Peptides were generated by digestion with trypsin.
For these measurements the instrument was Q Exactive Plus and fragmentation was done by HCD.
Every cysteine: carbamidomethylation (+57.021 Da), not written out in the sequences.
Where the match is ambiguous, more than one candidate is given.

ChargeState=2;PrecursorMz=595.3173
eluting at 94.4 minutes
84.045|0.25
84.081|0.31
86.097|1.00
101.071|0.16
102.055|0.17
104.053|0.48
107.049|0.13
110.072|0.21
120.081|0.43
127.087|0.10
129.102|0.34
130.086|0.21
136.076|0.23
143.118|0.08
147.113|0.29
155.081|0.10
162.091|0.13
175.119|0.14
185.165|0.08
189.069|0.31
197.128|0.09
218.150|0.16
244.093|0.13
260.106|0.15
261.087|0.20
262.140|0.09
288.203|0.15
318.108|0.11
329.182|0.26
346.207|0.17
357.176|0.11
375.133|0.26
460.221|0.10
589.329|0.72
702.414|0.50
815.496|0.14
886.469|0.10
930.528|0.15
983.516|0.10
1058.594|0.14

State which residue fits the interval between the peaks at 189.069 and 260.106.
The gap equals 71.037 and corresponds to alanine (A), which has a residue mass of 71.037.

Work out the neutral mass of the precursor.
It is 1188.620 Da, since (m/z − 1.00728) × 2 gives that value.

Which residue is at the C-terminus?
Lysine [K].

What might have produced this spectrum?
MGADLLGSVQAK, 0.99

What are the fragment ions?
84.045 is Imm-Q-NH3, 84.081 is Imm-K-NH3, 86.097 is Imm-L/I, 101.071 is Imm-Q, 104.053 is Imm-M, 129.102 is y1-H2O, 130.086 is y1-NH3, 147.113 is y1, 189.069 is b2, 218.150 is y2, 244.093 is GAD internal, 260.106 is b3, 329.182 is y3-NH3, 346.207 is y3, 357.176 is GADL internal, 375.133 is b4, 589.329 is y6, 702.414 is y7, 815.496 is y8, 930.528 is y9

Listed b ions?
b2, b3 and b4.

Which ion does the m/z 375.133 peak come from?
It is b4 at m/z 375.133: the first 4 residues (MGAD), charge 1+.